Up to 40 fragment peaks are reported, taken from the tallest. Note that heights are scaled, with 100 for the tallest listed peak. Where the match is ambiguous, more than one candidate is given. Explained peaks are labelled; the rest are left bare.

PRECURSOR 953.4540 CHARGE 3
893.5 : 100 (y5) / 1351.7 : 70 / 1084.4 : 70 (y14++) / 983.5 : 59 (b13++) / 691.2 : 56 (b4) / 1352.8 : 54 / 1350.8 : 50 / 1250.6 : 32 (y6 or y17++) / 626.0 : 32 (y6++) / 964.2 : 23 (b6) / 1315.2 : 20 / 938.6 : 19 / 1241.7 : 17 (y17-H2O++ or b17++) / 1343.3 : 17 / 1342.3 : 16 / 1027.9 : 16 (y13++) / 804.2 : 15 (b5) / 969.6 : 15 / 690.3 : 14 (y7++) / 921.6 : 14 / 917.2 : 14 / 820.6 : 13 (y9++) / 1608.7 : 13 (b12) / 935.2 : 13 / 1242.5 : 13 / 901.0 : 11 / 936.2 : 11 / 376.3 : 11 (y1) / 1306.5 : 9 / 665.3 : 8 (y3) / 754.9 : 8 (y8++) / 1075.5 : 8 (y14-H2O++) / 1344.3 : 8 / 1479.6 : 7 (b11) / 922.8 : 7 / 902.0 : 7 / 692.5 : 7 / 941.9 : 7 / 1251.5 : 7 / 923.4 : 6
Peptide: [TMT6plex]-EC[Carbamidomethyl]GDLC[Carbamidomethyl]PGTMEEK[TMT6plex]PMC[Carbamidomethyl]EK[TMT6plex]
Confidence: almost certain
Could also be: none found
Modifications: a TMT 6/10/11-plex tag on the N-terminus, carbamidomethylation on C2, carbamidomethylation on C6, a TMT 6/10/11-plex tag on K13, carbamidomethylation on C16 and a TMT 6/10/11-plex tag on K18
Elemental formula: C109[13C]12H199N26[15N]3O39S5
Backbone bonds with an ion: 10 of 17
Protein match: Insulin-like growth factor 1 receptor (IGF1R, P08069)
Precursor neutral mass: 2857.340 Da
Residues whose order the peaks leave open: E1-D4, P7-T9, P14-M15, C16-E17

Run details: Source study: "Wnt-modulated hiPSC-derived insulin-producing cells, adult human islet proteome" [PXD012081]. Material from Homo sapiens was analysed. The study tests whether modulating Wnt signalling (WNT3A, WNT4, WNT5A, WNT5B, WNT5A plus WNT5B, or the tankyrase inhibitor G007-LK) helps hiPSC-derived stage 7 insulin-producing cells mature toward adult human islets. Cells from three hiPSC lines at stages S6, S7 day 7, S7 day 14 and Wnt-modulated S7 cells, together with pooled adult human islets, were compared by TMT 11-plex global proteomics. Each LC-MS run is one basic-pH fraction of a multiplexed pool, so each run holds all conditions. Experimental condition: run type: fraction series; material: hiPSC-derived pancreatic endocrine cells and adult pancreatic islets (mixed in TMT pool); extract: basic pH reversed-phase peptide fraction. Digest: trypsin. MS/MS on Orbitrap Fusion, fragmentation by CID. Fragments were measured at unit resolution, so match them within 0.5 m/z.